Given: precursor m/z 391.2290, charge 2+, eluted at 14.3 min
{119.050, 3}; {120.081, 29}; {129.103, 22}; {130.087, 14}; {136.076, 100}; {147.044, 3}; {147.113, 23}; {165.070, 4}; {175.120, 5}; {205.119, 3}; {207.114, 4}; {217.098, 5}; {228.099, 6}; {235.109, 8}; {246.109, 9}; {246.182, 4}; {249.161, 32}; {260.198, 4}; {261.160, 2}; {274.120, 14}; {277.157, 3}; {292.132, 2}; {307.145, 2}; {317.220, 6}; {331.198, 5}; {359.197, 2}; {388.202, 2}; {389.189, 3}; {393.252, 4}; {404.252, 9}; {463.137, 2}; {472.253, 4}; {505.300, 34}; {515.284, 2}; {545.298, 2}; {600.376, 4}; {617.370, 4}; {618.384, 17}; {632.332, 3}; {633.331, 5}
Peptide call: YLTSGLK
Assignment confidence: confident, 99%
Chemical formula: C36H60N8O11
Calculated mass: 780.4382 Da
Cleavages seen: 6 of 6
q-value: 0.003
Source protein: Phosphatidylinositol N-acetylglucosaminyltransferase subunit A (PIGA, P37287)
Residues: 82-88
Protein's organism: Homo sapiens
Stretches of unproven order: none
Peak assignments: 129.103 y1-18; 130.087 y1-17; 136.076 Imm-Y; 147.113 y1; 228.099 int TSG-18; 246.109 int TSG; 249.161 a2; 260.198 y2; 277.157 b2; 317.220 y3; 359.197 int LTSG; 404.252 y4; 505.300 y5; 600.376 y6-18; 618.384 y6

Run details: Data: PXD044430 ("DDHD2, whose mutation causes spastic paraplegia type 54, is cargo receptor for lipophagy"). Species: Homo sapiens. Experimental condition: strain: 293T; material: cell lysate; genotype: FLAG-DDHD2 overexpression; treatment: oleic acid; extract: anti-FLAG immunoprecipitation. The protease used was trypsin. The peptide ions were fragmented by HCD; the mass spectrometer was Orbitrap Fusion Lumos.